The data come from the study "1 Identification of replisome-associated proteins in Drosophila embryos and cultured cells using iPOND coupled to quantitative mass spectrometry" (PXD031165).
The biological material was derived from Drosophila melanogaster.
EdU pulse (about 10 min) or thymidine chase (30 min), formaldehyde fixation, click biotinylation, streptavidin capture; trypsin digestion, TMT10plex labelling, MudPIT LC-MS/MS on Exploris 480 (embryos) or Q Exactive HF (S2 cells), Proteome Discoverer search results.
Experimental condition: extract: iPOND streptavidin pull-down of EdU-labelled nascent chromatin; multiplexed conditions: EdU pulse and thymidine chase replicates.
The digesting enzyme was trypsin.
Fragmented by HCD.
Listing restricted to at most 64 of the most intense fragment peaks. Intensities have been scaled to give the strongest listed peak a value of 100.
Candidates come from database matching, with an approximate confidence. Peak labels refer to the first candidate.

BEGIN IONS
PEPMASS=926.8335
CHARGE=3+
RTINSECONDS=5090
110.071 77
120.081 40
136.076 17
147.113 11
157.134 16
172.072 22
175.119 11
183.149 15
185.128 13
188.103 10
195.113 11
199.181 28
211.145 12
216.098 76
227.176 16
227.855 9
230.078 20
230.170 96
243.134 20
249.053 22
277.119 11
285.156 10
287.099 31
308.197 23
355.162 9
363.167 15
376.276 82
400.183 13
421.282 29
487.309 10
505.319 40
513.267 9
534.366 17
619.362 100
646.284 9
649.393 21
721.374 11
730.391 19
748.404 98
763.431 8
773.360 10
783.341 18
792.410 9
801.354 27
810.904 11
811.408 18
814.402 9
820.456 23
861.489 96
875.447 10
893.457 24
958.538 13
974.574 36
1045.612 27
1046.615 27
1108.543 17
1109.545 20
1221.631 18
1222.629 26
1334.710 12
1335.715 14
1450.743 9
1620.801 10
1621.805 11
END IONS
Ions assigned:
619.362: y(3)
748.404: y(4)
230.170: whole tag
861.489: y(5)
376.276: y(1)
110.071: imm. H
216.098: b(2)
505.319: y(2)
120.081: imm. F
974.574: y(6)
287.099: DNG internal
421.282: PPIL internal
199.181: IL-28 internal
1046.615: y(7) M+1
1045.612: y(7)
801.354: b(7)
1222.629: b(11) M+1
308.197: PPI internal
172.072: NG internal
649.393: PPILID internal
1109.545: b(10) M+1
230.078: DN internal
243.134: LE internal
730.391: y(4)-18
1221.631: b(11)
811.408: b(15)^2+ M+1
783.341: b(7)-18
534.366: PPILI internal
1108.543: b(10)
157.134: LA-28 internal
227.176: IL internal
363.167: b(3)
183.149: PI-28 internal
1335.715: b(12) M+1
185.128: LA internal
400.183: IDNG internal
1334.710: b(12)
211.145: PI internal
277.119: FE internal
1621.805: b(15) M+1
195.113: PP internal
810.904: b(15)^2+
773.360: a(7)
188.103: a(2)
487.309: y(2)-18
1620.801: b(15)
285.156: NGL internal
646.284: b(6)-18
Top candidate: TNFEATHPPILIDNGLAILENEK[TMT6plex] 99%
Mods: a TMT 6/10/11-plex tag on K23
Bond coverage: 14 of 22
Source protein: Chloride intracellular channel Clic (Clic, Q9VY78)
Location: 77-99
Taxon: Drosophila melanogaster
Neutral mass: 2777.479 Da